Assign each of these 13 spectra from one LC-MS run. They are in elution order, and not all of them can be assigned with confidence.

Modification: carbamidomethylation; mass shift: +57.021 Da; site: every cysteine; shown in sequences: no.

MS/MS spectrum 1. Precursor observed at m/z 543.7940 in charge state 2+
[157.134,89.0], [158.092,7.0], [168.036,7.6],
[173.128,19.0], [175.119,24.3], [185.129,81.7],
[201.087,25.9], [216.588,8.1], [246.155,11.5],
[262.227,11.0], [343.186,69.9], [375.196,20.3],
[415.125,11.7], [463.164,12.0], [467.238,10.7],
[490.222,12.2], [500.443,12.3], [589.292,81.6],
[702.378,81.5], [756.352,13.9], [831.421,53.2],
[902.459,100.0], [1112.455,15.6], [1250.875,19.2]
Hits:
- ALAEIVDEAR (almost certain, 99%)
Elemental formula: C46H79N13O17
Intensity explained: 74%
Labelled peaks:
175.119,y1
246.155,y2
375.196,y3
490.222,y4
589.292,y5
702.378,y6
831.421,y7
902.459,y8
185.129,b2
158.092,y1-NH3
157.134,a2
201.087,int AE

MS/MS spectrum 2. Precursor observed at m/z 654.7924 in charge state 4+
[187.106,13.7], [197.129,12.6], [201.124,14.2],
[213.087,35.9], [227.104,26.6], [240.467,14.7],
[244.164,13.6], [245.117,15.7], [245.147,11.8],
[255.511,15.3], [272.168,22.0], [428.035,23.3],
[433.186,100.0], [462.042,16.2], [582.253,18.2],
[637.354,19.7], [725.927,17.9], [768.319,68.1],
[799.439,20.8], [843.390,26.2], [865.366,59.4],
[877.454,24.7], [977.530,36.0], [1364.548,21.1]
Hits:
- HHEYLYHVM(+15.99)DAPEIPDAEYDR (about even, 60%)
Labelled peaks:
582.253,y4
768.319,y6
865.366,y7
433.186,y7^2
843.390,b6
213.087,int PD
227.104,int PE

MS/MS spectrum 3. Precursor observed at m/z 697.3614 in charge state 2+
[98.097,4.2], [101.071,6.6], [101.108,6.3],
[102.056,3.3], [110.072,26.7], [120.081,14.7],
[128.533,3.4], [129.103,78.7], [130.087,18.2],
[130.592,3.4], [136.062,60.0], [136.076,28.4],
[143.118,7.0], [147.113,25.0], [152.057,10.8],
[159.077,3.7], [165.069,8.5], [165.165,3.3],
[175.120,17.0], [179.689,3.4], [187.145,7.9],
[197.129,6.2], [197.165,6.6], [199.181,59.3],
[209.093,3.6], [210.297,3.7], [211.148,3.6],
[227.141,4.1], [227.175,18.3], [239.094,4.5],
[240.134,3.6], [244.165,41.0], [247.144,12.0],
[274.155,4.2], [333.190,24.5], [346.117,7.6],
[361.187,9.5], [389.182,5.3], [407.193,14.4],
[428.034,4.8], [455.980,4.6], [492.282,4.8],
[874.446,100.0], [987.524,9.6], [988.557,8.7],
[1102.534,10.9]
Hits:
- KYDIPVVMDSAR (highly likely, 90%)
Elemental formula: C61H100N16O19S
Intensity explained: 29%
Labelled peaks:
175.120,y1
333.190,y3
874.446,y8
987.524,y9
407.193,b3
274.155,b2-H2O
389.182,b3-H2O
101.108,a1
136.076,imm. Y

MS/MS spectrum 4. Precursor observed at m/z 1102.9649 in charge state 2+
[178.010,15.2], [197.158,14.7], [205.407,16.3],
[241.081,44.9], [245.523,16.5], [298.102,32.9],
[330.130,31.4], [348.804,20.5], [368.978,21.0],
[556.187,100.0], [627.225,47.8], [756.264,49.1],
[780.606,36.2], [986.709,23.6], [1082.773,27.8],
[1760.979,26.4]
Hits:
- (-17.03)-QGEEEAEVAEETAPETETTTA (about even, 60%)
Labelled peaks:
298.102,b3
556.187,b5
627.225,b6
756.264,b7
330.130,int EEA

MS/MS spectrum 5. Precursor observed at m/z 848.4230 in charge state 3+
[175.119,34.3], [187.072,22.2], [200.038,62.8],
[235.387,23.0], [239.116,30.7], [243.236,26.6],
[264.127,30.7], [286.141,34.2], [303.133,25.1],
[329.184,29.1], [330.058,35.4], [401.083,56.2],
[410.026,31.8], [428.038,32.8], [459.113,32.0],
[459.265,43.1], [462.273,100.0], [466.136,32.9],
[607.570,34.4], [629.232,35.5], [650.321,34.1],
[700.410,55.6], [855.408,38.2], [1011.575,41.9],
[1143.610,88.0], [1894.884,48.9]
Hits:
- GEVVNAACAVDAGSVDQTVQLGQVR (highly likely, 90%)
Elemental formula: C104H175N33O39S
Intensity explained: 29%
Labelled peaks:
175.119,y1
459.265,y4
700.410,y6
1143.610,y10
187.072,b2
286.141,b3
329.184,int QTV

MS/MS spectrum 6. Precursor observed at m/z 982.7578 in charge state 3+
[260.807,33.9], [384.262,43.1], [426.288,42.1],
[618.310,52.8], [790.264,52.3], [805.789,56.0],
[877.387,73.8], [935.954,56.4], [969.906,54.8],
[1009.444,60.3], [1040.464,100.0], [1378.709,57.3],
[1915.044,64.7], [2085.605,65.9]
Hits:
- SQDFSSSGNNNELTYYVYGDSENDIK (about even, 60%)
Labelled peaks:
618.310,y5
877.387,y8
1040.464,y9

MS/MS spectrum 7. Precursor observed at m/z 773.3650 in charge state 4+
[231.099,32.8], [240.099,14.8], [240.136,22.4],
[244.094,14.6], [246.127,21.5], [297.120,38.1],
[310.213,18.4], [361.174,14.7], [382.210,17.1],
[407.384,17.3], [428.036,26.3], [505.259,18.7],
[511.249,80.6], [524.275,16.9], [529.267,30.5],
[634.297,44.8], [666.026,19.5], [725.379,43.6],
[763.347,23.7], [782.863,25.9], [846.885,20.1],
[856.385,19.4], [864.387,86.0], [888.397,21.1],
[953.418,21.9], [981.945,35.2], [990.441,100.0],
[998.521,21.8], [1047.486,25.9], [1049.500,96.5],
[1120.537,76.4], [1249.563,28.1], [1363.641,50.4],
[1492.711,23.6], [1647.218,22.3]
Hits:
- EQGLTPVLCIGETEAENEAGKTEEVCAR (highly likely, 90%)
Elemental formula: C126H208N36O50S2
Intensity explained: 72%
Labelled peaks:
505.259,y4
634.297,y5
763.347,y6
864.387,y7
1049.500,y9
1120.537,y10
1249.563,y11
1363.641,y12
846.885,y15^2
990.441,y18^2
888.397,y24^3
529.267,b5
725.379,b7
953.418,y17-NH3^2
240.099,b2-H2O
297.120,b3-H2O
511.249,b5-H2O
231.099,int ET
244.094,int EN
310.213,int PVL

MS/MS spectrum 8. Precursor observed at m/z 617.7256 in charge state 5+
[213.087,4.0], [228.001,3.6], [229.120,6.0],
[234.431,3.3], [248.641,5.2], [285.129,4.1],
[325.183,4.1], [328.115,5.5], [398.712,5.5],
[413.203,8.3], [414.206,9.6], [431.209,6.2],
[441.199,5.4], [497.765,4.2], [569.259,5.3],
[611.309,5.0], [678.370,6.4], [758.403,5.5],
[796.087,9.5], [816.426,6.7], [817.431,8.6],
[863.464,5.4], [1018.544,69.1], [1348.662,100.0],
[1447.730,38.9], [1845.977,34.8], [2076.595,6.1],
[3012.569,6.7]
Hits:
- ETDIAGILTSTHTIALVGASDKPDRPSYR (about even, 60%)
Labelled peaks:
678.370,y5
1018.544,y8
1348.662,y12
1447.730,y13
816.426,y15^2
1845.977,y17
213.087,b2-H2O
328.115,b3-H2O
441.199,b4-H2O
569.259,b6-H2O
611.309,b12-H2O^2
229.120,int DI

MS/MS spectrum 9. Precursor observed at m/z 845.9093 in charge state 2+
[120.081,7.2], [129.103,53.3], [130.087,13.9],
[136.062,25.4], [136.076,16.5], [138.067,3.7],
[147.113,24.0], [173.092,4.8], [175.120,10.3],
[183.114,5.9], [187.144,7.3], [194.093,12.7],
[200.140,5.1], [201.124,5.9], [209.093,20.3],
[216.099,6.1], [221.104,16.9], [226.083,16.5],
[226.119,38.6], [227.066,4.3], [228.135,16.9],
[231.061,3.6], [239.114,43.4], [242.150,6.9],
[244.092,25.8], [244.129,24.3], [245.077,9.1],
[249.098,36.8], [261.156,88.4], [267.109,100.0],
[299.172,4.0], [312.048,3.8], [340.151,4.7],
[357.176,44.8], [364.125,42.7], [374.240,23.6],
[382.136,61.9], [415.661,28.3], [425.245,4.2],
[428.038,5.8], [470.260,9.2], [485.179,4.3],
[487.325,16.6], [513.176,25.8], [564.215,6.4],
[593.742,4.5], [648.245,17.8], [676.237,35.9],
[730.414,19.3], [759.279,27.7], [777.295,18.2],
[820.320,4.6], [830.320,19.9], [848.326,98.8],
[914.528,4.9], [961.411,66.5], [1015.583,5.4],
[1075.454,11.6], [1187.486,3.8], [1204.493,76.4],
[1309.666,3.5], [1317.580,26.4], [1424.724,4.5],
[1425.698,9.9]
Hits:
- HEDMYTAINELINK (almost certain, 99%)
Elemental formula: C73H115N19O25S
Intensity explained: 85%
Labelled peaks:
147.113,y1
261.156,y2
374.240,y3
487.325,y4
730.414,y6
914.528,y8
1015.583,y9
1309.666,y11
1424.724,y12
267.109,b2
382.136,b3
513.176,b4
676.237,b5
777.295,b6
848.326,b7
961.411,b8
1075.454,b9
1204.493,b10
1317.580,b11
129.103,y1-H2O
130.087,y1-NH3
244.129,y2-NH3
249.098,b2-H2O
364.125,b3-H2O
759.279,b6-H2O
830.320,b7-H2O
415.661,b7-H2O^2
1187.486,b10-NH3
593.742,b10-H2O^2
239.114,a2
485.179,a4
648.245,a5
173.092,int TA
200.140,int IN-CO
216.099,int NE-CO
226.083,int NE-H2O
227.066,int ED-H2O
228.135,int IN
244.092,int NE
245.077,int ED
299.172,int AIN
357.176,int INE
470.260,int INEL
136.076,imm. Y

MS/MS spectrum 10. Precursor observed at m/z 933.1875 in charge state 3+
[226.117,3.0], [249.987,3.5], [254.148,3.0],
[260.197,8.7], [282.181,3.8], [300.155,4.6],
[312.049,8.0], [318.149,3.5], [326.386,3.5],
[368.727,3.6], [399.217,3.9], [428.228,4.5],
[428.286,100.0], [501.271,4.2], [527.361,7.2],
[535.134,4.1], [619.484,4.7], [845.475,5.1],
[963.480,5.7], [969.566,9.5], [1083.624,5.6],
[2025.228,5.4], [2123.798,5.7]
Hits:
- ALQADIVAVQSQVVYGSVGNSIAVPAIK (about even, 60%)
Labelled peaks:
260.197,y2
428.286,y4
527.361,y5
969.566,y10
282.181,int PAI
300.155,int ADI

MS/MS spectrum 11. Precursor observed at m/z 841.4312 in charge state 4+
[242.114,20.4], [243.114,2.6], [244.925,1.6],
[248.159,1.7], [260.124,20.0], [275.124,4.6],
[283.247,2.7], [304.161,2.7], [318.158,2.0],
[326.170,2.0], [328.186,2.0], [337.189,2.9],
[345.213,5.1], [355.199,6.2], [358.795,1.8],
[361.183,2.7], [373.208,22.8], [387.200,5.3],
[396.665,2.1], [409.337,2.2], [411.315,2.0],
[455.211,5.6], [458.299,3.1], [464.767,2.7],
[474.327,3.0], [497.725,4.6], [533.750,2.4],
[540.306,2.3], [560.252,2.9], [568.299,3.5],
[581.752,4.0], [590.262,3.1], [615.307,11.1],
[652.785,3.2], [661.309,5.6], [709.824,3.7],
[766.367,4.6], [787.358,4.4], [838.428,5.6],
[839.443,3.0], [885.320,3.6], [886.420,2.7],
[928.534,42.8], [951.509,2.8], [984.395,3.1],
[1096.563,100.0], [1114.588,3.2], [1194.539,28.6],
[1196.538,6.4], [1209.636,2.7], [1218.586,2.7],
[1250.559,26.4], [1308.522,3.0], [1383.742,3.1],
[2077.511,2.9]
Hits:
- HHQTYVNNANAALESLPEFANLPVEELITK (highly likely, 90%)
Elemental formula: C150H232N40O48
Intensity explained: 27%
Labelled peaks:
248.159,y2
474.327,y4
928.534,y8
464.767,y8^2
275.124,b2
766.367,b6
497.725,b8^2
590.262,b10^2
1250.559,b11
661.309,b12^2
581.752,b10-NH3^2
652.785,b12-NH3^2
326.170,int PVE
455.211,int PVEE
568.299,int PVEEL

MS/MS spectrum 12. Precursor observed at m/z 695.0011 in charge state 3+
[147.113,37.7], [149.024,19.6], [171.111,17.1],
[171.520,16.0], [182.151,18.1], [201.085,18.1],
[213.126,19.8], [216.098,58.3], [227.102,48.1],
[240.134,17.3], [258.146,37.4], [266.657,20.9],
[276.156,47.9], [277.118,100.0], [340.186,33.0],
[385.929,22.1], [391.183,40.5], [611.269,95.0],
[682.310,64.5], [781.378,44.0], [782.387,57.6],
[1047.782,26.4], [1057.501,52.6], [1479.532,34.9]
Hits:
- NTSPEIAEAIFEVAGYDEK (highly likely, 90%)
Elemental formula: C92H139N21O34
Intensity explained: 66%
Labelled peaks:
147.113,y1
276.156,y2
391.183,y3
611.269,y5
682.310,y6
781.378,y7
216.098,b2
258.146,y2-H2O
171.111,int VA
227.102,int PE
277.118,int FE
340.186,int PEI

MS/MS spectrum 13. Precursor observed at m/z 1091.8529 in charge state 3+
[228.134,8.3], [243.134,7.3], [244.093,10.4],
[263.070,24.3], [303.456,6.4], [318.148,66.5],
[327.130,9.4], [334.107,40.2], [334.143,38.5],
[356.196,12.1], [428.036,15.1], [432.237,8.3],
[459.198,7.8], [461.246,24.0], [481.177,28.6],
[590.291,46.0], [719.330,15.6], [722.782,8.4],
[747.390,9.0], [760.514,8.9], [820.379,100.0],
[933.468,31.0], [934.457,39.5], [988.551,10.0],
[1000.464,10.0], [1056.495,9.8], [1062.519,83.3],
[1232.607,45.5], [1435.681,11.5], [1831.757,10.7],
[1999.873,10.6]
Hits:
- M(+15.99)DAFIQYGIVAGVQAMQDSGLEITEENATR (highly likely, 90%)
Elemental formula: C139H221N37O50S2
Intensity explained: 63%
Labelled peaks:
461.246,y4
590.291,y5
719.330,y6
820.379,y7
933.468,y8
1062.519,y9
1232.607,y11
263.070,b2
334.107,b3
481.177,b4
228.134,int VQ
243.134,int LE
244.093,int QD
356.196,int AGVQ

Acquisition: Proteomics-type runs of Bacillus samples. Conditions of this sample: organism: Bacillus sp. The protease used was trypsin.